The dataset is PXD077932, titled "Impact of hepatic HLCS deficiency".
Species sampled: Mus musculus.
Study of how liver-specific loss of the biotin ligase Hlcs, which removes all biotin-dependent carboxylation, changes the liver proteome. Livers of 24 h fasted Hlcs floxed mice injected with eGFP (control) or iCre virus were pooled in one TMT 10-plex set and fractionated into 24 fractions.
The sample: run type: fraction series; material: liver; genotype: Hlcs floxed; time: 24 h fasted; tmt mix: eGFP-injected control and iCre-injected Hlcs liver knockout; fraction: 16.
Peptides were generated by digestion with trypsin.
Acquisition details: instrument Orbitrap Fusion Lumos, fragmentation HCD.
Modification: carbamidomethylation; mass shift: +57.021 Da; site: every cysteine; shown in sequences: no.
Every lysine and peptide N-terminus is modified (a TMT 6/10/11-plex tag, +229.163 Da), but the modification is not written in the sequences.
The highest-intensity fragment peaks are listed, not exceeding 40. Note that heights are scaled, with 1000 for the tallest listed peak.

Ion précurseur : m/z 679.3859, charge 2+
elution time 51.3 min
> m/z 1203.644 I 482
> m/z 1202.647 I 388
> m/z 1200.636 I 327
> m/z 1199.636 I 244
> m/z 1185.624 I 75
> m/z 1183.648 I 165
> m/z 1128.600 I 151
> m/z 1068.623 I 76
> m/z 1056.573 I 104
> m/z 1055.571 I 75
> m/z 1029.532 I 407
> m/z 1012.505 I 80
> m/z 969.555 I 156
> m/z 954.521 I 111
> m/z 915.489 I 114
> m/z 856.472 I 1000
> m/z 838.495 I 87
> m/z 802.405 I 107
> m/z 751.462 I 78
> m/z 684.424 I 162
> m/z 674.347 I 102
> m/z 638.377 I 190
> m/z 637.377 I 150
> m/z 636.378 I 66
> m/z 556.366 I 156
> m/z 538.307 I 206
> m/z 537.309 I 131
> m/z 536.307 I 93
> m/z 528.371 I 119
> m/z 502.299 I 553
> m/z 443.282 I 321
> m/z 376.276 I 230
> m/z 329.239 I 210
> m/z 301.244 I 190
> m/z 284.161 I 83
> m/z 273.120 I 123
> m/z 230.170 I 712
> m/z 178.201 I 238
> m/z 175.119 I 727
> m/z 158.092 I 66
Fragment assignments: y1-NH3 at 158.092 | y1 at 175.119 | intact tag at 230.170 | y2-NH3 at 273.120 | a1 at 301.244 | b1 at 329.239 | b2 at 443.282 | y4 at 502.299 | a3 at 528.371 | b3 at 556.366 | y6 at 674.347 | b4 at 684.424 | y7 at 802.405 | b6 at 856.472 | y8 at 915.489 | b7 at 969.555 | y9-NH3 at 1012.505 | y9 at 1029.532 | b8 at 1068.623 | b9 at 1183.648
Peptide: VNLQGDIVDR, probability 0.99
Elemental formula: C55[13C]4H101N16[15N]O19 | Theoretical neutral mass: 1356.7564 Da | Precursor error: +0.6 ppm | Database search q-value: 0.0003 | Source protein: Alpha-adducin (Add1, Q9QYC0) | Residues whose order the peaks leave open: G5-D6